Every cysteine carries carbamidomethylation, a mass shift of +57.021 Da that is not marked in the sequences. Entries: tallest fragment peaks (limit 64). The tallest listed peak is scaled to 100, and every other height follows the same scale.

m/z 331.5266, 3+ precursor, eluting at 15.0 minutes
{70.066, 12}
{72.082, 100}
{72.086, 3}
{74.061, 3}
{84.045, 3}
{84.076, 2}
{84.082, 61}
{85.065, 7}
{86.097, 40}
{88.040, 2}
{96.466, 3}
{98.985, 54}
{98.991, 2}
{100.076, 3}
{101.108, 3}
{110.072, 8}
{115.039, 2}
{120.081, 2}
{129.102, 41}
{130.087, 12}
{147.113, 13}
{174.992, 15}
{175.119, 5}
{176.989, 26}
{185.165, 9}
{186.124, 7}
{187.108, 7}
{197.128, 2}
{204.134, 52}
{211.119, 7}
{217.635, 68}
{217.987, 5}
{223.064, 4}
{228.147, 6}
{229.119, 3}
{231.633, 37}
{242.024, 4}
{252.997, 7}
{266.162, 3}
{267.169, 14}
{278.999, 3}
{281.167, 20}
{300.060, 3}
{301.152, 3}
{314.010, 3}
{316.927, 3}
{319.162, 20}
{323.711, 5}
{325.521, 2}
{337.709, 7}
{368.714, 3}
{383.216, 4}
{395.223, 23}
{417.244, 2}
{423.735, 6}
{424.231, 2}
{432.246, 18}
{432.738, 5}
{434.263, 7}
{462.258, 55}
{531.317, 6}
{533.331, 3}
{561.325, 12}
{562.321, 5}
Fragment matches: 147.113 = y1 | 74.061 = y1++ | 204.134 = y2 | 319.162 = y3 | 432.246 = y4 | 531.317 = y5 | 266.162 = y5++ | 383.216 = y7++ | 228.147 = b2 | 462.258 = b4 | 231.633 = b4++ | 561.325 = b5 | 281.167 = b5++ | 337.709 = b6++ | 395.223 = b7++ | 423.735 = b8++ | 129.102 = y1-H2O | 130.087 = y1-NH3 | 186.124 = y2-H2O | 187.108 = y2-NH3 | 301.152 = y3-H2O | 211.119 = b2-NH3 | 434.263 = a4 | 533.331 = a5 | 325.521 = precursor-H2O+++ | 229.119 = ID internal | 70.066 = imm(P) | 72.082 = imm(V) | 84.082 = imm(K-NH3) | 86.097 = imm(L/I) | 88.040 = imm(D) | 101.108 = imm(K) | 110.072 = imm(H)
Top candidate: ARPHVIDGK - confident
Modified residues: none
Chemical formula: C43H73N15O12
Theoretical neutral mass: 991.5563 Da
Precursor mass error: +1.7 ppm
Explained intensity: 69%
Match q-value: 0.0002
Neutral mass: 991.558 Da

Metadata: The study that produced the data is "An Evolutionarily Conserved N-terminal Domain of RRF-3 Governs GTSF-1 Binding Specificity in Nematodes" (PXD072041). Organisms in this study: Caenorhabditis briggsae and Pristionchus pacificus. Enzyme used for proteolysis: trypsin. Which instrument and fragmentation? Q Exactive Plus and HCD.